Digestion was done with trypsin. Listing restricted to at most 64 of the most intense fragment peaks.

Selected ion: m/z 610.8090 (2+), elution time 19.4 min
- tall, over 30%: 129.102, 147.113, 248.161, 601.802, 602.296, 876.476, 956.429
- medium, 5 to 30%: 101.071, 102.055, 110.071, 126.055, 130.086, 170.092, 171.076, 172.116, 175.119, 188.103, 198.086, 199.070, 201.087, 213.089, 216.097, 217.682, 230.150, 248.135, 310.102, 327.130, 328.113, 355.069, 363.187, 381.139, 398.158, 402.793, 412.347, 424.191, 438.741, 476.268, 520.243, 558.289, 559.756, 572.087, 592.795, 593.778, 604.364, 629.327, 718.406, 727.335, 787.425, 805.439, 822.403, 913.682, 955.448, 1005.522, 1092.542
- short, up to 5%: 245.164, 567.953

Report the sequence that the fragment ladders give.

The precursor ion at m/z 610.8090 carries charge 2+, so its neutral mass is 1219.603 Da.

y-ion ladder, read starting at the C-terminus, from H2O plus a proton (19.018):
y1 147.113: +128.095 = K
y2 248.161: +101.048 = T
y3 363.187: +115.026 = D
y4 476.268: +113.081 = L/I
y5 604.364: +128.096 = K
y6 718.406: +114.042 = N
y7 805.439: +87.033 = S
y8 876.476: +71.037 = A
y9 1005.522: +129.046 = E
y10 1092.542: +87.020 = S
Last y ion to MH+: 128.07 = Q

The matching peptide is QSEASNKLDTK; 1219.604 Da is its calculated mass. Caveat: nothing in these steps tells L from I.

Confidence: confident, 99%
Peaks accounted for: [(147.113, "y1"), (248.161, "y2"), (363.187, "y3"), (476.268, "y4"), (604.364, "y5"), (718.406, "y6"), (805.439, "y7"), (876.476, "y8"), (438.741, "y8(2+)"), (1005.522, "y9"), (1092.542, "y10"), (216.097, "b2"), (129.102, "y1-18"), (130.086, "y1-17"), (230.150, "y2-18"), (787.425, "y7-18"), (198.086, "b2-18"), (199.070, "b2-17"), (327.130, "b3-18"), (328.113, "b3-17"), (727.335, "b7-18"), (955.448, "b9-18"), (956.429, "b9-17"), (101.071, "a1"), (188.103, "a2"), (601.802, "precursor-18(2+)"), (602.296, "precursor-17(2+)"), (201.087, "internal EA"), (102.055, "imm. E")]